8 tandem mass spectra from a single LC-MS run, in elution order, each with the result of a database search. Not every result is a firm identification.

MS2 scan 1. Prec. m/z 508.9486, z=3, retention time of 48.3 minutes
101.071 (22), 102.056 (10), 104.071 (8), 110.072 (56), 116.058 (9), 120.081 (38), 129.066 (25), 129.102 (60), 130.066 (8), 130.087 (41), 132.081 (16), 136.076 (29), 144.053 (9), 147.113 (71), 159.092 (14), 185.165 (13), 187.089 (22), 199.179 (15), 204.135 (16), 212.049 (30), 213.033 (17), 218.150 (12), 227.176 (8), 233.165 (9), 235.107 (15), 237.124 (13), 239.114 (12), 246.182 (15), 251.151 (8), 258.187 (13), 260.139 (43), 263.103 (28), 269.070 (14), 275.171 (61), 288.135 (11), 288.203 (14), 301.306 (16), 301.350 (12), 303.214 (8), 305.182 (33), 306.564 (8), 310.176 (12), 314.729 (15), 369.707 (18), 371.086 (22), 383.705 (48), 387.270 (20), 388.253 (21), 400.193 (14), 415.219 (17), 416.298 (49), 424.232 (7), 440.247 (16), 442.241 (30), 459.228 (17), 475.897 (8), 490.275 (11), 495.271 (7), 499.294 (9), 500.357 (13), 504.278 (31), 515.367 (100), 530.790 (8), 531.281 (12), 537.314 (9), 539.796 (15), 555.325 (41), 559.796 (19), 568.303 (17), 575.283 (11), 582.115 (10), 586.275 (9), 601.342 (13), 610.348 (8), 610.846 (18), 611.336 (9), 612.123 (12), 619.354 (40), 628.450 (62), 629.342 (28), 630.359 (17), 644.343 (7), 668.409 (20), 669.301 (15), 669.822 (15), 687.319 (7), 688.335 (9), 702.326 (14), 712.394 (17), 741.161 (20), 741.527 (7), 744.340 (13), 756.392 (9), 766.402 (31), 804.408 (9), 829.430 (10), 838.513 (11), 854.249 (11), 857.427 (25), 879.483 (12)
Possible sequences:
#1 TWQRN[Deamidated]GLILHTGK: 0.98
Calculated mass: 1523.8209 Da
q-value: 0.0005
Neutral mass: 1523.824 Da
Annotation: 147.113: y1 +K, 204.135: y2 +G, 305.182: y3 +T, 442.241: y4 +H, 555.325: y5 +L, 668.409: y6 +I, 838.513: y8 +GL, 619.354: y11^2 +QRN[Deamidated], 712.394: y12^2 +W, 288.135: b2 +TW, 687.319: b5 +QRN[Deamidated], 744.340: b6 +G, 857.427: b7 +L, 129.102: y1-H2O, 130.087: y1-NH3, 424.232: y4-H2O, 537.314: y5-H2O, 610.348: y11-H2O^2, 610.846: y11-NH3^2, 260.139: a2, 829.430: a7, 400.193: internal QRN[Deamidated], 586.275: internal WQRN[Deamidated], 101.071: imm(Q), 110.072: imm(H), 159.092: imm(W)

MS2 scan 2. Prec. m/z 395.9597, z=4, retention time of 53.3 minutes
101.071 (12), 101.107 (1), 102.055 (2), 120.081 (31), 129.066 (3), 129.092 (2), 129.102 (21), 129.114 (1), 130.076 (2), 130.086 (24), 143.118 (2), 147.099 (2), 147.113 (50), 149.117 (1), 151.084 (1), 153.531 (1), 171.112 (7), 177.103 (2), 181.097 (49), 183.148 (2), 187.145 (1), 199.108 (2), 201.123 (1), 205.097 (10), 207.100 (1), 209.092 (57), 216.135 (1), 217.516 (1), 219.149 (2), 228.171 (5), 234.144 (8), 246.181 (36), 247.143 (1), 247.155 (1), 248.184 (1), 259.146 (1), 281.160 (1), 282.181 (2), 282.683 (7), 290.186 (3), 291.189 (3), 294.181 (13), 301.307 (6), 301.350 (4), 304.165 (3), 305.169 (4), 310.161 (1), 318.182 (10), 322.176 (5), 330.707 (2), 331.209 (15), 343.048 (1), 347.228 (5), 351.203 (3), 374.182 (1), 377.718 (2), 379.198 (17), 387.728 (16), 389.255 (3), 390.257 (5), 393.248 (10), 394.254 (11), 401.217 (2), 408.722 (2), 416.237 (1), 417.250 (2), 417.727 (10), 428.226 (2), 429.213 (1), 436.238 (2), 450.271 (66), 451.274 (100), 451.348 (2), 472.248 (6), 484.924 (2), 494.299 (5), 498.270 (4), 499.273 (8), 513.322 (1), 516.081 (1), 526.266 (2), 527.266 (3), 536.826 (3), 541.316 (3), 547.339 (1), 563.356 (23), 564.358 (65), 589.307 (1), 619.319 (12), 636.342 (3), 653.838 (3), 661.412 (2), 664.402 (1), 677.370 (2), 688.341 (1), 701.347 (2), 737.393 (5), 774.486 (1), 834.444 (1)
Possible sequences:
#1 GAFSRLDPTGRFEK: 0.75
Neutral mass: 1579.810 Da
Annotation: 147.113: y1 +K, 636.342: y5, 737.393: y6 +T, 834.444: y7 +P, 417.727: y7^2, 484.924: y12^3, 129.066: b2 +GA, 129.102: y1-H2O, 130.086: y1-NH3, 281.160: y4-H2O^2, 619.319: y5-NH3, 310.161: y5-NH3^2, 408.722: y7-H2O^2, 101.071: a2, 101.107: imm(K), 102.055: imm(E), 120.081: imm(F), 129.114: imm(R)

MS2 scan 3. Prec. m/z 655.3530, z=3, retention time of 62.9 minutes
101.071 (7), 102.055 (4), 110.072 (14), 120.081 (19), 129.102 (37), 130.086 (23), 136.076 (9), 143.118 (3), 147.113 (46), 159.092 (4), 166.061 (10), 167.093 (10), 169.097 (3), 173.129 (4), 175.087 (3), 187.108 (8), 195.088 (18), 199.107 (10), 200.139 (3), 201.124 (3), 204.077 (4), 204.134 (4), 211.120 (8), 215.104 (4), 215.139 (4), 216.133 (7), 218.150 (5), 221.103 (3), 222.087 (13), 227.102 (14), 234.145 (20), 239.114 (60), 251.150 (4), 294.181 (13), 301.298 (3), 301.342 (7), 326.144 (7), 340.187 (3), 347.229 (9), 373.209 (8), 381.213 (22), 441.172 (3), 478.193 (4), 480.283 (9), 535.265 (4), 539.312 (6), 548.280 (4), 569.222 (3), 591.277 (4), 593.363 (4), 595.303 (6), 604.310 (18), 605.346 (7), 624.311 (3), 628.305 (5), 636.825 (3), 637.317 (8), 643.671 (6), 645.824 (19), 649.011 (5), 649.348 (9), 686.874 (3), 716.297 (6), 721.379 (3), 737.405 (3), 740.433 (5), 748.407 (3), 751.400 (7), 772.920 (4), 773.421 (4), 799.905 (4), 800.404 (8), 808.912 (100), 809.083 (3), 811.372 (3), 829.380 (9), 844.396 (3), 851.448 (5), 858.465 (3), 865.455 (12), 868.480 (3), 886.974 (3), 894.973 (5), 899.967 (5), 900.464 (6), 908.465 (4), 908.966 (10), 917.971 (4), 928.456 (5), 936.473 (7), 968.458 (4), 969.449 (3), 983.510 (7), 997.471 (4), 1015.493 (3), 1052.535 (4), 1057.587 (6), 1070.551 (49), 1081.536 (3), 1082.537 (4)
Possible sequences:
#1 QVQRRLWLEYEDISK via the M+1 peak: 0.85
Calculated mass: 1962.0323 Da
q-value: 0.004
Source protein: Astrotactin-1 (Astn1, Q61137)
Neutral mass: 1963.037 Da (M+1 peak)
Annotation: 147.113: y1 +K, 234.145: y2 +S, 347.229: y3 +I, 605.346: b9^2, 686.874: b10^2 +Y, 751.400: b11^2 +E, 808.912: b12^2 +D, 865.455: b13^2 +I, 908.966: b14^2 +S, 129.102: y1-H2O, 130.086: y1-NH3, 216.133: y2-H2O, 799.905: b12-H2O^2, 800.404: b12-NH3^2, 899.967: b14-H2O^2, 900.464: b14-NH3^2, 101.071: a1, 200.139: a2, 649.011: prec-H2O^3, 649.348: prec-NH3^3, 102.055: imm(E), 136.076: imm(Y), 159.092: imm(W)

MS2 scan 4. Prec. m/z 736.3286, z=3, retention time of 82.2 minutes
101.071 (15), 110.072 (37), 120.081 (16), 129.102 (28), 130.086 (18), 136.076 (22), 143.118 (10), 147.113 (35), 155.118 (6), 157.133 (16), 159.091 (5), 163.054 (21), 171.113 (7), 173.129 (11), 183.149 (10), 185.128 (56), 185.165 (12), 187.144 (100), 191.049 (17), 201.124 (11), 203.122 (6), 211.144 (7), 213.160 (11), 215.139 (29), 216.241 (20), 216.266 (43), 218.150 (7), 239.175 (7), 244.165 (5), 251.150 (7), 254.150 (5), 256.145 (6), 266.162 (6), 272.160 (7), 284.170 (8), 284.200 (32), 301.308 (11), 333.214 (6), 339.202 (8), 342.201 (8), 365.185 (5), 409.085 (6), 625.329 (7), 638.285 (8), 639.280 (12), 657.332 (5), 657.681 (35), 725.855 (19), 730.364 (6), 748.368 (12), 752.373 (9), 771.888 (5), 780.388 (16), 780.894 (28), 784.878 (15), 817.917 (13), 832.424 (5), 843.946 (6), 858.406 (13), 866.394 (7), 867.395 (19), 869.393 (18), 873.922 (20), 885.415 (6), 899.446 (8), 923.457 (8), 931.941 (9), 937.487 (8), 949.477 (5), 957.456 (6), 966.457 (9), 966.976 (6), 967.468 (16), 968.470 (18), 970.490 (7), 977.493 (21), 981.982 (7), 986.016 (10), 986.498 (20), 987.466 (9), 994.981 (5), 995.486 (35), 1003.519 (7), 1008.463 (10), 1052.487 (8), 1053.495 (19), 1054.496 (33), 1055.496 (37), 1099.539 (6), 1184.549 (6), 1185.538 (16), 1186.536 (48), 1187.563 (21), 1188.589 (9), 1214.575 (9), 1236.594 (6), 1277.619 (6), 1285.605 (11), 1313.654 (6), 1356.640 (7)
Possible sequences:
#1 SCCDYALHVDITHWNDSVK via the M+1 peak: 0.99
Calculated mass: 2204.9619 Da
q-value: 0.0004
Source protein: Dihydropyrimidinase-related protein 3 (Dpysl3, Q62188)
Neutral mass: 2205.964 Da (M+1 peak)
Annotation: 147.113: y1 +K, 333.214: y3 +SV, 748.368: y6 +WND, 885.415: y7 +H, 1099.539: y9 +IT, 1214.575: y10 +D, 1313.654: y11 +V, 657.332: y11^2, 725.855: y12^2 +H, 817.917: y14^2 +AL, 899.446: y15^2 +Y, 1008.463: y17^2 +CD, 191.049: b2 +SC, 409.085: b4 +CD, 129.102: y1-H2O, 130.086: y1-NH3, 730.364: y6-H2O, 867.395: y7-H2O, 968.470: y8-H2O, 163.054: a2, 110.072: imm(H), 136.076: imm(Y), 159.091: imm(W)

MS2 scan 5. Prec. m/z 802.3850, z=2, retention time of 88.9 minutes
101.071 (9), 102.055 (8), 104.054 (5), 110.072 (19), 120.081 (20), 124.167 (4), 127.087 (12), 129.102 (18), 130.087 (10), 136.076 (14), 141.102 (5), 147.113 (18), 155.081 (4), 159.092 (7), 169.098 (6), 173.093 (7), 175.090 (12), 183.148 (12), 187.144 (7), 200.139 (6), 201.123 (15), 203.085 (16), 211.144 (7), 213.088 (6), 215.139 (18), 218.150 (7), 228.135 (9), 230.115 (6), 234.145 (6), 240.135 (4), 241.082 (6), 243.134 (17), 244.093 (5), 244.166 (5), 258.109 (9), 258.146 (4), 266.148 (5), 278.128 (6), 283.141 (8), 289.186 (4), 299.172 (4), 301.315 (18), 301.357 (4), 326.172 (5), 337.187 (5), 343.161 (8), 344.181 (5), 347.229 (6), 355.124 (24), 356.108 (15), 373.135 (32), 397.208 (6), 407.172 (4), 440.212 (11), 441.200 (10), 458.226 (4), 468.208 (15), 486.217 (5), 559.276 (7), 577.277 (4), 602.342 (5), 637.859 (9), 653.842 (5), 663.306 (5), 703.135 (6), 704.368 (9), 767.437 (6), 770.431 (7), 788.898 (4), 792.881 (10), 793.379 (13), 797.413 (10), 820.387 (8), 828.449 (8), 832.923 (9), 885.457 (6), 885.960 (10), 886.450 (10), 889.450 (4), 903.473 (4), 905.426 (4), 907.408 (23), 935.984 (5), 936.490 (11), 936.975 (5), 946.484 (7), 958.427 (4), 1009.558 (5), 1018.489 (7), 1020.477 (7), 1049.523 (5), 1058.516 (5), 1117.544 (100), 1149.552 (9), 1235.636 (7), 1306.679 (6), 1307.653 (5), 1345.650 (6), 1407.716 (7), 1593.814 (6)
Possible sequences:
#1 QEDIPISGWAVECR via the M+1 peak: 0.99
Calculated mass: 1601.7508 Da
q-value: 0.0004
Source protein: Propionyl-CoA carboxylase alpha chain, mitochondrial (Pcca, Q91ZA3)
Neutral mass: 1602.755 Da (M+1 peak)
Annotation: 278.128: y2 +CR, 407.172: y3 +E, 577.277: y5 +AV, 907.408: y8 +SGW, 1117.544: y10 +PI, 559.276: y10^2, 1345.650: y12 +DI, 258.109: b2 +QE, 373.135: b3 +D, 486.217: b4 +I, 241.082: b2-NH3, 355.124: b3-H2O, 356.108: b3-NH3, 468.208: b4-H2O, 101.071: a1, 230.115: a2, 458.226: a4, 792.881: prec-H2O^2, 240.135: internal ISG-H2O, 258.146: internal ISG, 326.172: internal DIP, 102.055: imm(E), 159.092: imm(W), 793.379: prec-H2O^2 13C

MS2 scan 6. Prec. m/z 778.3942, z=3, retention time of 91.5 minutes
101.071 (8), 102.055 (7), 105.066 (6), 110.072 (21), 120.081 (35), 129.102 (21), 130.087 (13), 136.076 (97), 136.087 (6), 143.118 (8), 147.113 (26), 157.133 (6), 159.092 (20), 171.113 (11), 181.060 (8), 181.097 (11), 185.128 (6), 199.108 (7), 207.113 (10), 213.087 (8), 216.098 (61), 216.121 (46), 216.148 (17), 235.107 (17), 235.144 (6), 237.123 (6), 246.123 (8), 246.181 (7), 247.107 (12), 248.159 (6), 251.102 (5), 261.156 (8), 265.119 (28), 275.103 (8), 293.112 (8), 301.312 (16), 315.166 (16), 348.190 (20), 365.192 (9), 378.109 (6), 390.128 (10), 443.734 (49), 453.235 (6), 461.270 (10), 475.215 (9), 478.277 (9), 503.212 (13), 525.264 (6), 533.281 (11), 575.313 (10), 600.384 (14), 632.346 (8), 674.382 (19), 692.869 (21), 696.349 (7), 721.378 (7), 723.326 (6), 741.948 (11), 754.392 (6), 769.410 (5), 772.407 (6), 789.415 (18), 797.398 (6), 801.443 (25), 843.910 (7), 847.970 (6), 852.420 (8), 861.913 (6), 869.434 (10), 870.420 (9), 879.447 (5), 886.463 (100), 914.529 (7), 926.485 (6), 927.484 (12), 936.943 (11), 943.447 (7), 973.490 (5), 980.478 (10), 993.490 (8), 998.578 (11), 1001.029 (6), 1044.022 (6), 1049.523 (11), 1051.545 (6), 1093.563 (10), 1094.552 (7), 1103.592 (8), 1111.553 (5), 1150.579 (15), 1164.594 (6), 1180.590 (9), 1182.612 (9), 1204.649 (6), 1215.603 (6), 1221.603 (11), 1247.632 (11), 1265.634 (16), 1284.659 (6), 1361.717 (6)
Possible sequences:
#1 EYDLIVHQLATYPDVNNSIK via the M+1 peak: 0.90
Calculated mass: 2331.1747 Da
Source protein: Vacuolar protein sorting-associated protein 26A (Vps26a, P40336)
Neutral mass: 2332.161 Da (M+1 peak)
Annotation: 147.113: y1 +K, 461.270: y4 +NSI, 575.313: y5 +N, 674.382: y6 +V, 789.415: y7 +D, 886.463: y8 +P, 443.734: y8^2, 1049.523: y9 +Y, 525.264: y9^2, 1150.579: y10 +T, 1221.603: y11 +A, 293.112: b2 +EY, 870.420: b7, 1182.612: b10 +QLA, 879.447: b15^2, 993.490: b17^2 +NN, 129.102: y1-H2O, 130.087: y1-NH3, 869.434: y8-NH3, 275.103: b2-H2O, 390.128: b3-H2O, 503.212: b4-H2O, 852.420: b7-H2O, 980.478: b8-H2O, 1094.552: b9-NH3, 1164.594: b10-H2O, 1265.634: b11-H2O, 102.055: a1, 265.119: a2, 157.133: internal LA-CO, 185.128: internal LA, 213.087: internal PD, 315.166: internal NSI, 365.192: internal VHQ, 475.215: internal YPDV, 478.277: internal IVHQ, 101.071: imm(Q), 110.072: imm(H), 136.076: imm(Y)

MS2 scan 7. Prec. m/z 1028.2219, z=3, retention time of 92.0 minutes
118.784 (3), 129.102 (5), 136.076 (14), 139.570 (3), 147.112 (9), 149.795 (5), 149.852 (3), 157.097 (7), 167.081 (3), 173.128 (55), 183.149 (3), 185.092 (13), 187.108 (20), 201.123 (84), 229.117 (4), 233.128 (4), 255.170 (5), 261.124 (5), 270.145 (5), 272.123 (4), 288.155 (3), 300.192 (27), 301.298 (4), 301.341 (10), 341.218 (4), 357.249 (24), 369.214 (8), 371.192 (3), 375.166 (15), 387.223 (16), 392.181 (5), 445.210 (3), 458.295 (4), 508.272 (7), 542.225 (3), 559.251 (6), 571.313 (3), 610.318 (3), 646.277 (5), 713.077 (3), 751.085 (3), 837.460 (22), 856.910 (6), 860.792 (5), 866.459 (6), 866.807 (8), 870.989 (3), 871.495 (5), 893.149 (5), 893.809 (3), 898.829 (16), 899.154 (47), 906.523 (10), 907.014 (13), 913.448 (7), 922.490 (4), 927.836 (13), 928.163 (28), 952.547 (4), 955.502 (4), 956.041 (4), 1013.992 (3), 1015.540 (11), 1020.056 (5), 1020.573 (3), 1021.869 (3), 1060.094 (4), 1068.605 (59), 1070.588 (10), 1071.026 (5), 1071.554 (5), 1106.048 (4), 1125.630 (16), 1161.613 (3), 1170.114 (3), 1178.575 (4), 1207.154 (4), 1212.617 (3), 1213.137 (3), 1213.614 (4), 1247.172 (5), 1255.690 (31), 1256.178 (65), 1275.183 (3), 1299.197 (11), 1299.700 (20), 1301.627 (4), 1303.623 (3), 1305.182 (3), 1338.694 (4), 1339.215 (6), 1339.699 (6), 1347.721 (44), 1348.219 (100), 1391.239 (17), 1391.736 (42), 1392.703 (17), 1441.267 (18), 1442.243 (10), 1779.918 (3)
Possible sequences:
#1 TVVSPSPYN[Deamidated]PQVASGTLGRVPTITEATPIK via the M+1 peak: 0.45
#2 TVVSPSPYNPQVASGTLGRVPTITEATPIK via the M+2 peak: 0.45
Source protein: 480-kDa ankyrinG (Ank3, W6PPR4)
Neutral mass: 3081.644 Da (M+1 peak)
Annotation under the best match: 147.112: y1 +K, 357.249: y3 +PI, 458.295: y4 +T, 870.989: y17^2, 906.523: y18^2 +A, 956.041: y19^2 +V, 1068.605: y21^2 +PQ, 1256.178: y24^2 +PYN[Deamidated], 1299.700: y25^2 +S, 1348.219: y26^2 +P, 1391.736: y27^2 +S, 928.163: y27^3, 1441.267: y28^2 +V, 201.123: b2 +TV, 300.192: b3 +V, 387.223: b4 +S, 571.313: b6 +PS, 129.102: y1-H2O, 1060.094: y21-NH3^2, 1247.172: y24-H2O^2, 1339.215: y26-H2O^2, 1339.699: y26-NH3^2, 369.214: b4-H2O, 173.128: a2, 1021.869: prec-H2O^3, 157.097: internal SP-CO, 167.081: internal SP-H2O, 185.092: internal SP, 187.108: internal VS, 233.128: internal PY-CO, 261.124: internal PY, 270.145: internal ATP, 272.123: internal SPS, 371.192: internal VSPS, 445.210: internal PSPY, 136.076: imm(Y), 871.495: y17^2 13C

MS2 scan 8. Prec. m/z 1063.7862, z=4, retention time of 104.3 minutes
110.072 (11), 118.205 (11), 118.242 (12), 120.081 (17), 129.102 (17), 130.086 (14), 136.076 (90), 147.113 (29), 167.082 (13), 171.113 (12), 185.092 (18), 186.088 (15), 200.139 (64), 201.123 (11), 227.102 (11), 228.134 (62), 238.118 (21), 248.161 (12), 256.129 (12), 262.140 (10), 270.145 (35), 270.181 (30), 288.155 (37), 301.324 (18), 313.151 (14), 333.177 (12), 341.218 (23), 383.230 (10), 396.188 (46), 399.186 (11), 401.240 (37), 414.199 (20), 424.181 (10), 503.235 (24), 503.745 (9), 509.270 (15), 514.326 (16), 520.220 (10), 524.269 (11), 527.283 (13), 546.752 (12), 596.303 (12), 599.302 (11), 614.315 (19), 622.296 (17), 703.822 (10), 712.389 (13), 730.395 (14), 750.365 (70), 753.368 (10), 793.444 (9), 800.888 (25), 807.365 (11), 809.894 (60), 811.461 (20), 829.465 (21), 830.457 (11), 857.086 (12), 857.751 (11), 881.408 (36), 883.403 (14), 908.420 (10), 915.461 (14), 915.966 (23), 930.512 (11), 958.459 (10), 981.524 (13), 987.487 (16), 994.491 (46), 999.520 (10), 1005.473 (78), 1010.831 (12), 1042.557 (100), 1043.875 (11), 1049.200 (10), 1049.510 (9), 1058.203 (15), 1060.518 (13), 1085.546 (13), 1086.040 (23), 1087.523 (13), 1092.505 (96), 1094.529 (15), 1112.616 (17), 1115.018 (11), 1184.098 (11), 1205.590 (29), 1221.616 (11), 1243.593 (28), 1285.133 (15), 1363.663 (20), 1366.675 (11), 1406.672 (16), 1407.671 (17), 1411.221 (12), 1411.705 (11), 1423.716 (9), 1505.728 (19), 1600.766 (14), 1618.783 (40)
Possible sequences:
#1 NILPFDHTRVVLHDGDPNEPVSDYINANIIMPEFETK via the M+2 peak: 0.45
#2 NILPFDHTRVVLHDGDPNEPVSDYIN[Deamidated]ANIIMPEFETK via the M+1 peak: 0.25
#3 NILPFDHTRVVLHDGDPN[Deamidated]EPVSDYINANIIMPEFETK via the M+1 peak: 0.10
Source protein: Tyrosine-protein phosphatase non-receptor type 11 (Ptpn11, P35235)
Neutral mass: 4251.116 Da (M+2 peak)
Annotation under the best match: 147.113: y1 +K, 248.161: y2 +T, 524.269: y4 +FE, 750.365: y6 +PE, 881.408: y7 +M, 994.491: y8 +I, 1221.616: y10 +NI, 228.134: b2 +NI, 341.218: b3 +L, 915.461: b16^2, 1085.546: b19^2 +PNE, 129.102: y1-H2O, 130.086: y1-NH3, 200.139: a2, 399.186: internal PVSD, 110.072: imm(H), 120.081: imm(F), 136.076: imm(Y), 915.966: b16^2 13C, 1086.040: b19^2 13C

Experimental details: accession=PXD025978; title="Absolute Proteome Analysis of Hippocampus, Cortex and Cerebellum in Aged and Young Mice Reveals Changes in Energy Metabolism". Sample organism: Mus musculus. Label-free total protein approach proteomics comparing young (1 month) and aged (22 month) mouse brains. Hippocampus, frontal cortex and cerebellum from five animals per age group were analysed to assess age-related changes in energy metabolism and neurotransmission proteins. Proteolysis: trypsin. Tandem mass spectra were obtained on Q Exactive HF by means of HCD fragmentation.